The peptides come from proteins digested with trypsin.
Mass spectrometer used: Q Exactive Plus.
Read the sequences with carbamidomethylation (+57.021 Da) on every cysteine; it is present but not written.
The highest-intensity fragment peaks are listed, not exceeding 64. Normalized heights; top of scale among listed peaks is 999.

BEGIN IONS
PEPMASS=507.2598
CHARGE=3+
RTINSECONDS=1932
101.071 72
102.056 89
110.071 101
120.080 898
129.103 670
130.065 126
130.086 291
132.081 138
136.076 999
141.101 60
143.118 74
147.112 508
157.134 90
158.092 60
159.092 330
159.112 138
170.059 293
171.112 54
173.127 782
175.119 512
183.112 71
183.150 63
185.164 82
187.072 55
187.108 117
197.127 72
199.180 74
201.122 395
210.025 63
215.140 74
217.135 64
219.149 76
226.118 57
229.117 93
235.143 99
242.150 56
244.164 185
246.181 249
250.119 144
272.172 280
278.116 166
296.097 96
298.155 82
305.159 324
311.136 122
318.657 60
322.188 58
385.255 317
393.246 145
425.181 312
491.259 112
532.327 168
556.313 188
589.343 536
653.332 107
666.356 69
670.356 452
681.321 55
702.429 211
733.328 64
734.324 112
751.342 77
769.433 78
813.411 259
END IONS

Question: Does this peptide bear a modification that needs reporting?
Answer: No modifications to list.

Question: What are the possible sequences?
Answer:
- WKGEYSVNYFVK	99%

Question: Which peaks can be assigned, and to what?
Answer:
ion	m/z
y1	147.112
y2	246.181
y3	393.246
y3++	197.127
y4	556.313
y5	670.356
y6	769.433
b2++	158.092
b6	751.342
y1-H2O	129.103
y1-NH3	130.086
y5-NH3	653.332
b2-NH3	298.155
b6-H2O	733.328
b6-NH3	734.324
int. NYF	425.181
immonium E	102.056
immonium F	120.080
immonium Y	136.076
immonium W	159.092

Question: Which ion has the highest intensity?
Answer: That's immonium Y at m/z 136.076, in other words the immonium ion of tyrosine.

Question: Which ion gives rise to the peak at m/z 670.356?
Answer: Peak at m/z 670.356, assigned y5: the last 5 residues (NYFVK), charge 1+.